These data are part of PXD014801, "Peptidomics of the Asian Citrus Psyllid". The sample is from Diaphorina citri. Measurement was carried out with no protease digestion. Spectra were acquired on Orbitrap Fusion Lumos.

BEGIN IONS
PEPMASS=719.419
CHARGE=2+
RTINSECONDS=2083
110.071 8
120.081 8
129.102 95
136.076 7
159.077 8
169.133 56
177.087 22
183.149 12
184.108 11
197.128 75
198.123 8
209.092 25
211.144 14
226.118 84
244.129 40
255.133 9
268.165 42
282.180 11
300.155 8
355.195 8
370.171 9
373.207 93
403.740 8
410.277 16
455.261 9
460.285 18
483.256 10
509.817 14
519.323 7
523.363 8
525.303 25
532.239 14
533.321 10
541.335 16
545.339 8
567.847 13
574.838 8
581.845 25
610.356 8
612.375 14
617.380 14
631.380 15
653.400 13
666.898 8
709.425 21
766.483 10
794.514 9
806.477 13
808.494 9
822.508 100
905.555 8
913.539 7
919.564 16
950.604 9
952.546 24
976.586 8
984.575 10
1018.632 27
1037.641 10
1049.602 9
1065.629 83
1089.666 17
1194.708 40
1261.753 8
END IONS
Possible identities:
1) DKPLAKLGEIPVAS	98%
Calculated monoisotopic mass: 1436.8239 Da
Intensity explained: 59%
Cleavages seen: 10 of 13
Observed mass: 1436.823 Da
Ion assignments:
159.077 y2-H2O
169.133 PV-CO internal
177.087 y2
183.149 PL-CO internal
197.128 PV internal
211.144 PL internal
226.118 b2-H2O
244.129 b2
268.165 PVA internal
282.180 PLA internal
300.155 LGE internal
355.195 y4-H2O
373.207 y4
403.740 b8-NH3^2+
410.277 KPLA internal
523.363 PLAKL internal
525.303 b5
533.321 b10^2+
581.845 b11^2+
631.380 b12^2+
653.400 b6
666.898 b13^2+
766.483 b7
806.477 b8-NH3
913.539 y9
952.546 b9
984.575 y10
1037.641 a10
1065.629 b10
1194.708 y12
1261.753 b12